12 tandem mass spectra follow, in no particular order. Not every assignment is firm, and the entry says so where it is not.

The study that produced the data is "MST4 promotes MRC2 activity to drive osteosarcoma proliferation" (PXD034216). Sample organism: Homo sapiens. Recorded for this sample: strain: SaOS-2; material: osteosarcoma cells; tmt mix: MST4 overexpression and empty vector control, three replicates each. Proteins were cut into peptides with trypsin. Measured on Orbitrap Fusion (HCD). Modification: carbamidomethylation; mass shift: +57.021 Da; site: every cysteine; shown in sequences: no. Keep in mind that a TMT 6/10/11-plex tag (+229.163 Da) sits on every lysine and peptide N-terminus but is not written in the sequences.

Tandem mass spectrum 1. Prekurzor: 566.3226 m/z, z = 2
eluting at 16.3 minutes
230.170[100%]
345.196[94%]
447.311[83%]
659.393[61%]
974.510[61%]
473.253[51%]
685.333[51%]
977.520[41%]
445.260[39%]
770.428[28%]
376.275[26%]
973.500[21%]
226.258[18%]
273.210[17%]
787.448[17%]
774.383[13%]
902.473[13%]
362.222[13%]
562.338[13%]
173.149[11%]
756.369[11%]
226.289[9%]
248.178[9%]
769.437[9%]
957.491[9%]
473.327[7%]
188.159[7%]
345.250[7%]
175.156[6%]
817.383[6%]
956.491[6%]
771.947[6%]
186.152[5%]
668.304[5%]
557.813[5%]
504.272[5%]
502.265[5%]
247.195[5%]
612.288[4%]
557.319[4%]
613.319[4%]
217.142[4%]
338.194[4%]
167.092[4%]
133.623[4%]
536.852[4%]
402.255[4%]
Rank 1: unidentified

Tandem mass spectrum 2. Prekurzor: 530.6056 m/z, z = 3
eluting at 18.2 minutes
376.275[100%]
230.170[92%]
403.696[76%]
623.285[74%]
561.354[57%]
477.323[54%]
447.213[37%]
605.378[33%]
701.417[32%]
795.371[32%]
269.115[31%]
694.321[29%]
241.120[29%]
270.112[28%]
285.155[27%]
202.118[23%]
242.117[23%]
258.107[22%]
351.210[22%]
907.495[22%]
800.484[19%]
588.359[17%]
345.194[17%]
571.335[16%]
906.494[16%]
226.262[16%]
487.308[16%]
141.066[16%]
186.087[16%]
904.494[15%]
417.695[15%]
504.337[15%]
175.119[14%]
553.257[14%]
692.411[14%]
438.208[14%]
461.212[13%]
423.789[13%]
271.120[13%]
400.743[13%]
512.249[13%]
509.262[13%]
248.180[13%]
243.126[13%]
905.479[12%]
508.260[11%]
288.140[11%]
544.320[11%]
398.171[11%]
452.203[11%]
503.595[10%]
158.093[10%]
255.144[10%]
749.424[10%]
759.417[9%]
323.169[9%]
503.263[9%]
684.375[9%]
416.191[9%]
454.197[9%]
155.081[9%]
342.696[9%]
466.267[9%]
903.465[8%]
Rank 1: unidentified

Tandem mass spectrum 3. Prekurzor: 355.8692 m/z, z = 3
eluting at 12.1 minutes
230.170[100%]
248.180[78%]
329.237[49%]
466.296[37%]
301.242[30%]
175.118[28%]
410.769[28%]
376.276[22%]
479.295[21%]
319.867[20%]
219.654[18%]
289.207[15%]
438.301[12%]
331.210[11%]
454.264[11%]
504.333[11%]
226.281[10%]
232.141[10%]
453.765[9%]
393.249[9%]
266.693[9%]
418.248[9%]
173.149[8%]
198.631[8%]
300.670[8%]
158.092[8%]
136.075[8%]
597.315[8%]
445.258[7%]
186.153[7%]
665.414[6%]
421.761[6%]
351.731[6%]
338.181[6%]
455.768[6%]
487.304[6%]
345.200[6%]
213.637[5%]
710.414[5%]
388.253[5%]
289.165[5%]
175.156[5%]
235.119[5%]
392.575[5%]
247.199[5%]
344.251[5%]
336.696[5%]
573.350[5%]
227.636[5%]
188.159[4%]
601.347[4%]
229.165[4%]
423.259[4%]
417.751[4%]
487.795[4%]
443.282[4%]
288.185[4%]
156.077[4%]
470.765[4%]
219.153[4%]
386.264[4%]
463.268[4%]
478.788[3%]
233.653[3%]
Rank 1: not identified

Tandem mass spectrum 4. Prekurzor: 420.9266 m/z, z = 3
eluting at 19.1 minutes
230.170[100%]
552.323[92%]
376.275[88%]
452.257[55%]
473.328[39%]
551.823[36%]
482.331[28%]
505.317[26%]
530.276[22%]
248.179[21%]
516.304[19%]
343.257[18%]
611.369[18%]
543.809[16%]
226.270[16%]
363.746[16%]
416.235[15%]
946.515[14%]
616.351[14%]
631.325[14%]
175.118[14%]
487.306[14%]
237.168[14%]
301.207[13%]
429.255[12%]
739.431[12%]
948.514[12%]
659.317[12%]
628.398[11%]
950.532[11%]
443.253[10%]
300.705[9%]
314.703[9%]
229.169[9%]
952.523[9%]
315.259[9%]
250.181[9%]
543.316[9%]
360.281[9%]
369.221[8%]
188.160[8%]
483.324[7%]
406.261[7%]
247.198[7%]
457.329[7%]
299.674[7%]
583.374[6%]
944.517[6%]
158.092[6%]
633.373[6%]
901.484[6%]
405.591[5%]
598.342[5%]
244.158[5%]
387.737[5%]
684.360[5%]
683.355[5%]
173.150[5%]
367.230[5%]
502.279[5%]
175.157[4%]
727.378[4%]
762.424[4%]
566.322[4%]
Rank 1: LREAEGK, 15%; LREAGEK, 10%
The peaks leave doubt about the order of one residue pair.
Ions assigned for the leading candidate: 230.170 = intact tag, 376.275 = y1+, 482.331 = b2-NH3+, 343.257 = b1+, 611.369 = b3-NH3+, 616.351 = y4-NH3+, 628.398 = b3+, 443.253 = b6++, 314.703 = b3++, 315.259 = a1+, 250.181 = b2++, 633.373 = y4+, 762.424 = y5+

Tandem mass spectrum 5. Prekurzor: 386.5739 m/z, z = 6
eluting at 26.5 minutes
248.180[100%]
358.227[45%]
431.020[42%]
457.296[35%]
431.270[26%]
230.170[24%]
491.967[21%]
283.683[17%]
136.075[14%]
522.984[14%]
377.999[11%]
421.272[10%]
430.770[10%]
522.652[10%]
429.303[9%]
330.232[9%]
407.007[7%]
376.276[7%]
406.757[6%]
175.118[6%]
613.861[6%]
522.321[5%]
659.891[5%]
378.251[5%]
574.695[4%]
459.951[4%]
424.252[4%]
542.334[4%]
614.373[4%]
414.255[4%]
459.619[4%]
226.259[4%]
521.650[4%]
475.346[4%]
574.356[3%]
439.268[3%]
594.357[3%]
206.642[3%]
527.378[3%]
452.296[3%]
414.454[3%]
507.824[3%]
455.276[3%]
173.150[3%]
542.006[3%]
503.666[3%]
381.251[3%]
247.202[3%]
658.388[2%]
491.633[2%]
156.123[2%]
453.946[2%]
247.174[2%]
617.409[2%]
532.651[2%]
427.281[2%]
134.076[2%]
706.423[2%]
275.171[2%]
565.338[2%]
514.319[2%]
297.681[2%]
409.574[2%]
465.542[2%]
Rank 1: not identified

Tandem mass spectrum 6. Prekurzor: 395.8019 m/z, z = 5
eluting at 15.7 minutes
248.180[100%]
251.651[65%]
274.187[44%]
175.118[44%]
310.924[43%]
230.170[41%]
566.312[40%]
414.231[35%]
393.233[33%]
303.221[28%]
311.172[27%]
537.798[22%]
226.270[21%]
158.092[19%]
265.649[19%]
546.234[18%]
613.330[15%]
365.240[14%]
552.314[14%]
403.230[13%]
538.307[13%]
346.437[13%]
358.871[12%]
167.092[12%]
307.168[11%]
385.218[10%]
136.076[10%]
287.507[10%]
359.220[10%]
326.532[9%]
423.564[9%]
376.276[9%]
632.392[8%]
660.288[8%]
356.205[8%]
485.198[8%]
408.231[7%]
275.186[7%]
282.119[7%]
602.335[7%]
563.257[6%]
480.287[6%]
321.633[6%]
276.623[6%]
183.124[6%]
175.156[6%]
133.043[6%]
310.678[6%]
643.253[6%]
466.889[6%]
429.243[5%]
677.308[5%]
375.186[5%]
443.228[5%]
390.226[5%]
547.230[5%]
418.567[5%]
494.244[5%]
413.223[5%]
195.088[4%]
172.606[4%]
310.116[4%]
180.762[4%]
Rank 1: no reliable match

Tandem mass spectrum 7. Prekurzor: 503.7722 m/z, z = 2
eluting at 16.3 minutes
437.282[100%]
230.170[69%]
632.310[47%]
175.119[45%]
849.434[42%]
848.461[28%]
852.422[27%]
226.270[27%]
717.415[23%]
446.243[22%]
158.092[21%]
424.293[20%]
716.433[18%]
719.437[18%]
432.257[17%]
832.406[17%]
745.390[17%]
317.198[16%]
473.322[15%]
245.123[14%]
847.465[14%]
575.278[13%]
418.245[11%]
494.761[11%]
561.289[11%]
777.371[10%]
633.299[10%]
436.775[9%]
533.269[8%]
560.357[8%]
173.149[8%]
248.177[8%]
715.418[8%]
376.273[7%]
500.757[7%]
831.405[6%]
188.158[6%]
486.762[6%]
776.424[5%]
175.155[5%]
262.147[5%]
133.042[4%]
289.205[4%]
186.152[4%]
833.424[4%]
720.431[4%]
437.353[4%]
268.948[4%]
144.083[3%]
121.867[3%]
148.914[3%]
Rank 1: SEEGLSR, 80%
Ions assigned: 230.170 = intact tag, 632.310 = b4+, 175.119 = y1+, 446.243 = b2+, 158.092 = y1-NH3+, 432.257 = y4+, 832.406 = b6+, 745.390 = b5+, 317.198 = b1+, 245.123 = y2-NH3+, 575.278 = b3+, 418.245 = a2+, 494.761 = parent-H2O++, 561.289 = y5+, 262.147 = y2+, 289.205 = a1+

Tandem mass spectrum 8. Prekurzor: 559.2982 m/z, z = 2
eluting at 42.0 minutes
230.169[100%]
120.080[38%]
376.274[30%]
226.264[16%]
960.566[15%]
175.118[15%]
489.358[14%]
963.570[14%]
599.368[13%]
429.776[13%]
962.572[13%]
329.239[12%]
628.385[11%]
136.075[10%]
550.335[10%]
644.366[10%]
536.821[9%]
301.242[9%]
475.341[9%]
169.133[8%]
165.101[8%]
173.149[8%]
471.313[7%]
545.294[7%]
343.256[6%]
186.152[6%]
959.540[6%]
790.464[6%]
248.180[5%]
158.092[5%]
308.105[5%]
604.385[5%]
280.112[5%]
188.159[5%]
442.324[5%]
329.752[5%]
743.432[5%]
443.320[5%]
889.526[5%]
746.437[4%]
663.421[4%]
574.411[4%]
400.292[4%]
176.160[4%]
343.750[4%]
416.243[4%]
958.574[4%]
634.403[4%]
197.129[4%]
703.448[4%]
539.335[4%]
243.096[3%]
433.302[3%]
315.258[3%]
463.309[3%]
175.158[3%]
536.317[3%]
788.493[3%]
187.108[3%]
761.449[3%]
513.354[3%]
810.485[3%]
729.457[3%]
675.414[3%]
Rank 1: unassigned

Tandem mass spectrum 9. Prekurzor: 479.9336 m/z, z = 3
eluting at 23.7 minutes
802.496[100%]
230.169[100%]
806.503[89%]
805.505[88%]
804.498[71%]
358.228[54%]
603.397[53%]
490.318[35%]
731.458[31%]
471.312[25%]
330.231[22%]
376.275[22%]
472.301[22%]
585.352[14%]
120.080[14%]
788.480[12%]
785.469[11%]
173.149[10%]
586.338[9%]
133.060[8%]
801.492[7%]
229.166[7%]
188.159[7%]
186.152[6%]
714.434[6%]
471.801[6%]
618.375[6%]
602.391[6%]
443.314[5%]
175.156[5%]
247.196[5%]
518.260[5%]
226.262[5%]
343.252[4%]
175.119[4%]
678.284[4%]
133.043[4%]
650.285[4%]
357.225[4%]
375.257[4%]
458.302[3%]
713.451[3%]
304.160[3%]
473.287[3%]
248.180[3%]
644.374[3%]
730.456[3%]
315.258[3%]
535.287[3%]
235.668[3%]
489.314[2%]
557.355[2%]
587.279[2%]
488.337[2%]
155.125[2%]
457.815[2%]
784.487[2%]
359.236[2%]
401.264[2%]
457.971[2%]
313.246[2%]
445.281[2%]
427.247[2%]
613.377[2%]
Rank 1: not identified

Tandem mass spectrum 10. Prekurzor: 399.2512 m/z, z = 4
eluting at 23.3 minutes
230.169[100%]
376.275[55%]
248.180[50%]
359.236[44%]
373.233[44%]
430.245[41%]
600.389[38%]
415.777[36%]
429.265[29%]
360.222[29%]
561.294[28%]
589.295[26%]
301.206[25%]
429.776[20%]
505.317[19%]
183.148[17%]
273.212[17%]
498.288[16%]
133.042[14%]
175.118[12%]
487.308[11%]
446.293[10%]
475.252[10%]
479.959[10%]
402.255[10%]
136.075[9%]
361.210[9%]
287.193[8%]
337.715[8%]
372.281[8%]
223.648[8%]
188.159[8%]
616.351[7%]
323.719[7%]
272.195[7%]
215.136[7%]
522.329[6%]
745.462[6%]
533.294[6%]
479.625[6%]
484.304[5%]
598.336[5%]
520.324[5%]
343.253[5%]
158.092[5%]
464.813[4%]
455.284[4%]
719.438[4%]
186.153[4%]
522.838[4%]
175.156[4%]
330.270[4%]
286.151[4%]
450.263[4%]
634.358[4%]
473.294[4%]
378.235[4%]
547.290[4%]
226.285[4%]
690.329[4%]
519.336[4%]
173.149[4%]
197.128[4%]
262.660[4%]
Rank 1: no peptide assigned

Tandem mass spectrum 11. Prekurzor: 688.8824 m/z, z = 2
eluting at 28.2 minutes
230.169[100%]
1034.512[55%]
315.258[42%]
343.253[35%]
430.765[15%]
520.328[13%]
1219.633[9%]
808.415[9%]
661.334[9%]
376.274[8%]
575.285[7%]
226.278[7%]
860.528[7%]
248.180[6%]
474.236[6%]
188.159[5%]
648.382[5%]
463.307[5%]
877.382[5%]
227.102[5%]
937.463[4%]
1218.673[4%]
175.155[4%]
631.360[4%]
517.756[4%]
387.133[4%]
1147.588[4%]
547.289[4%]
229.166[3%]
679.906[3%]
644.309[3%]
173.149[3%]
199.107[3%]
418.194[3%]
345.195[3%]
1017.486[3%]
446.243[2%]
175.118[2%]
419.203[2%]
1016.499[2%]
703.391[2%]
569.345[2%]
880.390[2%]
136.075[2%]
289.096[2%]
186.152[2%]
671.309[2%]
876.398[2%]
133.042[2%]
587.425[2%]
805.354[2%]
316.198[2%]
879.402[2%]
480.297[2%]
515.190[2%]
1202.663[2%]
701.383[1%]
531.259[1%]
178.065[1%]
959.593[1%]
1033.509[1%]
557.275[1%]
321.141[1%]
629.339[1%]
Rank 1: IPECQGSK, 98%
Modifications: only the fixed ones
Elemental formula: C53[13C]8H103N13[15N]2O18S
Ions assigned: 230.169 = intact tag, 1034.512 = y7+, 315.258 = a1+, 343.253 = b1+, 520.328 = y3+, 808.415 = y5+, 376.274 = y1+, 648.382 = y4+, 463.307 = y2+, 227.102 = internal PE, 937.463 = y6+, 631.360 = y4-NH3+, 517.756 = y7++, 387.133 = internal PEC, 199.107 = internal PE-CO, 1017.486 = y7-NH3+, 1016.499 = y7-H2O+, 569.345 = b3+, 289.096 = internal CQ, 133.042 = imm C(cam), 515.190 = internal PECQ

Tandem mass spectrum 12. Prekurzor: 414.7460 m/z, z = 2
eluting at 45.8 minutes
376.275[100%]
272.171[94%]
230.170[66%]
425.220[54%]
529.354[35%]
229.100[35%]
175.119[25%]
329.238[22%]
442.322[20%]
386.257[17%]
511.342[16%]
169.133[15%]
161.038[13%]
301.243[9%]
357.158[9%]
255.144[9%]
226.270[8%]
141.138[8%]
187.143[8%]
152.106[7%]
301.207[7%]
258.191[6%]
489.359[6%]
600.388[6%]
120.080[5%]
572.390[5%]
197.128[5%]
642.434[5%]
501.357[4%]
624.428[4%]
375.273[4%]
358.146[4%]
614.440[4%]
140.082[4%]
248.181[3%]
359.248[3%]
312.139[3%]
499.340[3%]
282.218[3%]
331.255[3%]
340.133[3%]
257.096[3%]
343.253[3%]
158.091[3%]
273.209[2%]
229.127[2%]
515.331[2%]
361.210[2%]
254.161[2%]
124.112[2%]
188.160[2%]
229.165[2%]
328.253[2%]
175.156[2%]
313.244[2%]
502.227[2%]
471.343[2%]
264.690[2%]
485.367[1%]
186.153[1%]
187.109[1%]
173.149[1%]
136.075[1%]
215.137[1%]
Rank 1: no peptide assigned